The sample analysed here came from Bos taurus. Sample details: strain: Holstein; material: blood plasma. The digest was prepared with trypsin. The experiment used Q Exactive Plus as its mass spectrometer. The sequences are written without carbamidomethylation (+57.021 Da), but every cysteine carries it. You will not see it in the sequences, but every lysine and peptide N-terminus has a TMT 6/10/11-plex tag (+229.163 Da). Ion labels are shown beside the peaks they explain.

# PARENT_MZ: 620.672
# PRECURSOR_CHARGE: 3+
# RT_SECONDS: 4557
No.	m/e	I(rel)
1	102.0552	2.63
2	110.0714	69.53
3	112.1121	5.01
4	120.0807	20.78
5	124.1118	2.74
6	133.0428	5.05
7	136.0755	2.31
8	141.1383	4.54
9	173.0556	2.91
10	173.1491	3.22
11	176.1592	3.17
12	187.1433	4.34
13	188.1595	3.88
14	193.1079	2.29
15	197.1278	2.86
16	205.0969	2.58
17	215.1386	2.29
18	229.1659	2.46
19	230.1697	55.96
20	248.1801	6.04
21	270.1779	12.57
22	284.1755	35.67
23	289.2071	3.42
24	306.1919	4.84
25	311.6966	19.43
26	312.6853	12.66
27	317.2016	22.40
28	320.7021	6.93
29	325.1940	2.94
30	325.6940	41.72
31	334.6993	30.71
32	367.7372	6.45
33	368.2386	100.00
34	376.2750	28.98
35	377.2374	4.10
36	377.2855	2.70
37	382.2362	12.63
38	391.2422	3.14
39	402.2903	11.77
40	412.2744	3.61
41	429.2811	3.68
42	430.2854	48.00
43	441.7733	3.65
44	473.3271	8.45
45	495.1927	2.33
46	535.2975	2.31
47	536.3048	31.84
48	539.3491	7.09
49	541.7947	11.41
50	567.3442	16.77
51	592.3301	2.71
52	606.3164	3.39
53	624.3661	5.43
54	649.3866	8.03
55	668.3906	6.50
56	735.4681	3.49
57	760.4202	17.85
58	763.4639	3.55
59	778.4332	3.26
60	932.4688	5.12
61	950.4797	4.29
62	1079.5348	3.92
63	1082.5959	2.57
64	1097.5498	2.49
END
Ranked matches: not identified